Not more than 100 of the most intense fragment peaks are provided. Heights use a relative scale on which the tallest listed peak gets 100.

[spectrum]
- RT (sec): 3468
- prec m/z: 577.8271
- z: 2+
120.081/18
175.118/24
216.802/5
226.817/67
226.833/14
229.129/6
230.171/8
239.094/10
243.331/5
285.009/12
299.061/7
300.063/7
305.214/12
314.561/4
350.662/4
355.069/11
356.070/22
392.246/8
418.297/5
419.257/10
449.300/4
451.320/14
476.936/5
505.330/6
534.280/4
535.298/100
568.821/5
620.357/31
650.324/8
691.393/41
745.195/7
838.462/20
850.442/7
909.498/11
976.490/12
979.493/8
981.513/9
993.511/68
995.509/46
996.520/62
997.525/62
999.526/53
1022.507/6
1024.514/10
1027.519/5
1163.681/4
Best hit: (+304.21)-SLDAFAAR
Confidence in the match: 0.99
PTMs: a TMTpro tag on the N-terminus
Chemical formula: C45[13C]7H84N12[15N]2O15
Precursor error: -1.7 ppm
Share of listed intensity explained: 34%
Cleavages seen: 7 of 7
Explained peaks:
* 120.081 = immonium F
* 175.118 = y1
* 229.129 = y2-NH3
* 305.214 = whole tag
* 392.246 = b1
* 505.330 = b2
* 535.298 = y5
* 568.821 = precursor-H2O²⁺
* 620.357 = b3
* 650.324 = y6
* 691.393 = b4
* 838.462 = b5
* 909.498 = b6

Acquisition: Digest: trypsin. Run on Orbitrap Fusion Lumos.